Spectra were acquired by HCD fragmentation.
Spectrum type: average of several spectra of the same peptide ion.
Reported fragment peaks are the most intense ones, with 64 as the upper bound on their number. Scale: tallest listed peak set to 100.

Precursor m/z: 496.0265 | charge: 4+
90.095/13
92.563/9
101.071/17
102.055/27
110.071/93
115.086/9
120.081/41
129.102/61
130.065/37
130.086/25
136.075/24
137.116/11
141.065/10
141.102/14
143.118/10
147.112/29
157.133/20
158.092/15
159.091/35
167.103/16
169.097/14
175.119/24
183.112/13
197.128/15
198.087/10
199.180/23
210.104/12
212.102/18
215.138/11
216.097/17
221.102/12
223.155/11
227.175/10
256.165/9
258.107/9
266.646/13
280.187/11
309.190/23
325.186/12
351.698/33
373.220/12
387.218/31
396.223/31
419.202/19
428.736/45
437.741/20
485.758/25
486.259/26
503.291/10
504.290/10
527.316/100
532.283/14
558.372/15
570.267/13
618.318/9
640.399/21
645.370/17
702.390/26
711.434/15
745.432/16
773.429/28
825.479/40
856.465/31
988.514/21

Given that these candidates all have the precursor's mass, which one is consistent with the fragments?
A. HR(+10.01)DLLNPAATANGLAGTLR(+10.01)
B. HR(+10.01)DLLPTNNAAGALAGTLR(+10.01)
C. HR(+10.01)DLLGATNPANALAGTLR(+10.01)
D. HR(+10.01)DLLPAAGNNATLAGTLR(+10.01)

Option C. Matched b and y ions by option: 9 for A, 8 for B, 15 for C and 7 for D.

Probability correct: 0.99
Fragment ions: 110.071 imm H, 141.102 int. PA-CO, 169.097 int. PA, 197.128 int. TL-H2O, 198.087 int. TN-H2O, 199.180 int. LL-CO, 210.104 b3(2+), 212.102 int. NP, 215.138 int. TL, 216.097 int. TN, 227.175 int. LL, 256.165 int. ALA, 266.646 b4(2+), 351.698 b6(2+), 387.218 b7(2+), 419.202 b3, 428.736 b8-H2O(2+), 437.741 b8(2+), 485.758 b9-H2O(2+), 486.259 b9-H2O(2+) iso1, 504.290 a4, 527.316 y5, 532.283 b4, 640.399 y6, 645.370 b5, 702.390 b6, 711.434 y7, 745.432 a7, 773.429 b7, 825.479 y8, 856.465 b8-H2O, 988.514 b9